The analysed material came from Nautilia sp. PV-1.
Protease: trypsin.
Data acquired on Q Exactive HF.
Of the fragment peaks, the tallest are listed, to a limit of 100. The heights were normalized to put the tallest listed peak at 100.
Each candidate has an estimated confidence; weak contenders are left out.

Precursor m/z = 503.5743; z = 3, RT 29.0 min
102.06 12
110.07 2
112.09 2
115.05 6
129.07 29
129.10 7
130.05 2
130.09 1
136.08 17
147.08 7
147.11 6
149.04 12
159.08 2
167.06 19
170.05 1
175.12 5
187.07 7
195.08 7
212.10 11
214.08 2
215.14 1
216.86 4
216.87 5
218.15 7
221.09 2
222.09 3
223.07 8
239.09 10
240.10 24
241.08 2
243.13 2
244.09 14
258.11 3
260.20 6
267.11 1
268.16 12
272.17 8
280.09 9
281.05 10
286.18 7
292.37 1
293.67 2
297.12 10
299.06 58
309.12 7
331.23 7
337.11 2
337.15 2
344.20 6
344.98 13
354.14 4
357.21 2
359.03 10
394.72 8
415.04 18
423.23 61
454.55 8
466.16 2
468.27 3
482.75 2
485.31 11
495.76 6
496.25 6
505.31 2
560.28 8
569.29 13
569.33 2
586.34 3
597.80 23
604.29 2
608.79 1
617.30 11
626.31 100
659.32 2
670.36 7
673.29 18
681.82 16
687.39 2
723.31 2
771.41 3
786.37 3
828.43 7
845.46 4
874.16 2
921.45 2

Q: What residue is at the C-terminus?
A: That is arginine (R).

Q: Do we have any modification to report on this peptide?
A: Modifications to report: none.

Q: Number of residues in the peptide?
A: Residues: 14.

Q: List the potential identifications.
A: EQGGEYGTTTGRPR 99%

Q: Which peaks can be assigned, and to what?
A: 102.06 a1, 112.09 immonium R-NH3, 115.05 int(GG), 136.08 immonium Y, 159.08 int(GT), 175.12 y1, 187.07 int(GE), 221.09 int(YG), 240.10 b2-H2O, 241.08 b2-NH3, 244.09 int(GGE), 258.11 b2, 272.17 y2, 293.67 y5++, 297.12 b3-H2O, 344.20 y6++, 354.14 b4-H2O, 394.72 y7++, 423.23 y8++, 468.27 y4-NH3, 495.76 y9-H2O++, 496.25 y9-NH3++, 560.28 y10-H2O++, 569.29 y10++, 586.34 y5, 597.80 y11++, 617.30 y12-H2O++, 626.31 y12++, 670.36 y6-NH3, 681.82 y13-NH3++, 687.39 y6, 771.41 y7-NH3, 828.43 y8-NH3, 845.46 y8